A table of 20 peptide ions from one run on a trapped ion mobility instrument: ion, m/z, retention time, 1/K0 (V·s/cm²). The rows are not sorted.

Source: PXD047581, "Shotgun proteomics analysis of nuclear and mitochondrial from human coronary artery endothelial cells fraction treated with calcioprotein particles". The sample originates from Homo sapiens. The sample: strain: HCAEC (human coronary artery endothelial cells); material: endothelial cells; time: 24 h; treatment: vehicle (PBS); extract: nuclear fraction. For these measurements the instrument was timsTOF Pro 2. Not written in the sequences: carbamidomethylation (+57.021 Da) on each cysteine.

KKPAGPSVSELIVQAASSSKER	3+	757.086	23.7	1.023
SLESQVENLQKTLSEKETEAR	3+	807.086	34.8	1.023
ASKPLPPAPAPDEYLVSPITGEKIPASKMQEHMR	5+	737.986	32.8	0.986
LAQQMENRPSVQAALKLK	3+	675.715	21.3	0.968
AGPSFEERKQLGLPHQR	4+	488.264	13.8	0.780
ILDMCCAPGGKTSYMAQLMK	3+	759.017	35.6	0.954
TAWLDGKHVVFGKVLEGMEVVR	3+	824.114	41.9	1.085
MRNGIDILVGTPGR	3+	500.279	27.6	0.772
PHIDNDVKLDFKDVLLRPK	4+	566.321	32.2	0.820
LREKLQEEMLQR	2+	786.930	14.0	1.065
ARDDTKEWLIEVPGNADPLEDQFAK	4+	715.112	43.1	0.864
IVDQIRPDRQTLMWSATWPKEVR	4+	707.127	35.1	0.933
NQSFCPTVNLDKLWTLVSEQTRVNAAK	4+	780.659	49.5	0.976
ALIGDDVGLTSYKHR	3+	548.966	20.9	0.812
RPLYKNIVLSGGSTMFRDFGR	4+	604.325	33.0	0.933
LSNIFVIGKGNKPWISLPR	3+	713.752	41.4	0.931
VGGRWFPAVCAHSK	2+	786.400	17.5	1.031
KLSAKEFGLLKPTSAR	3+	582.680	17.4	0.918
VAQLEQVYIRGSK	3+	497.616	18.1	0.785
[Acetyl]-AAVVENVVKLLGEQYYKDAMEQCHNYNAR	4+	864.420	52.7	0.993